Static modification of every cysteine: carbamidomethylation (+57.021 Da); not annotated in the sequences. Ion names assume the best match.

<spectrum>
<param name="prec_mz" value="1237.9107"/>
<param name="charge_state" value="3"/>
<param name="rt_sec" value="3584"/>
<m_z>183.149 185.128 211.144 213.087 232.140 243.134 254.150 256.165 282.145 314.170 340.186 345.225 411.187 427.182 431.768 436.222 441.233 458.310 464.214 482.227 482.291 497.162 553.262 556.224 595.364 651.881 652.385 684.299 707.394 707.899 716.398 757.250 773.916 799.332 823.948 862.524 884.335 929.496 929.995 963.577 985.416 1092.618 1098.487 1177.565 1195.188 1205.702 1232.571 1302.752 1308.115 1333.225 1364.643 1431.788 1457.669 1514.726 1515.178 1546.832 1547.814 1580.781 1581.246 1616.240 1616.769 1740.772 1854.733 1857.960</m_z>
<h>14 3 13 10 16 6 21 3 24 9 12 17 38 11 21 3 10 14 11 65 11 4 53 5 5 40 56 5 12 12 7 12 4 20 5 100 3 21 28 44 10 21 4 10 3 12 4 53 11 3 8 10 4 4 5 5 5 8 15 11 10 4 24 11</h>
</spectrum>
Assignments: 232.140 is y(2) +GR | 345.225 is y(3) +L | 458.310 is y(4) +I | 595.364 is y(5) +H | 652.385 is y(6) +G | 862.524 is y(8) +PL | 431.768 is y(8)(2+) | 963.577 is y(9) +T | 482.291 is y(9)(2+) | 1092.618 is y(10) +E | 1205.702 is y(11) +L | 1302.752 is y(12) +P | 651.881 is y(12)(2+) | 1431.788 is y(13) +E | 716.398 is y(13)(2+) | 1546.832 is y(14) +D | 773.916 is y(14)(2+) | 1857.960 is y(17) +PDV | 929.496 is y(17)(2+) | 1177.565 is y(21)(2+) | 1514.726 is y(26)(2+) | 282.145 is b(3) +[Gln->pyro-Glu]-QGI | 411.187 is b(4) +E | 482.227 is b(5) +A | 553.262 is b(6) +A | 684.299 is b(7) +M | 799.332 is b(8) +D | 985.416 is b(9) +W | 1098.487 is b(10) +L | 1854.733 is b(16) | 1740.772 is b(31)(2+) | 707.394 is y(13)-H2O(2+) | 707.899 is y(13)-NH3(2+) | 464.214 is b(5)-H2O | 254.150 is a(3) | 183.149 is internal PL-CO | 211.144 is internal PL | 213.087 is internal DP | 243.134 is internal IE | 314.170 is internal IEA | 340.186 is internal EPL | 427.182 is internal DPDV | 441.233 is internal PLET | 497.162 is internal HEDD | 556.224 is internal PDVDE | 929.995 is y(17)(2+) M+1
Putative IDs: {"[Gln->pyro-Glu]-QGIEAAMDWLMEHEDDPDVDEPLETPLGHILGR": 0.99}
PTMs: cyclisation to pyroglutamate on the N-terminus | Backbone bonds with an ion: 22 of 32 | Protein: UBX domain-containing protein 1 (UBXN1, Q04323) | Position in protein: 30-62 | Taxon: Homo sapiens | Neutral mass: 3710.710 Da | Order not shown by the fragments: Q1-I3, M11-E12, H13-D16, P17-V19, P26-L27, G32-R33

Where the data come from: This one is from Homo sapiens. Peptides were fragmented with HCD.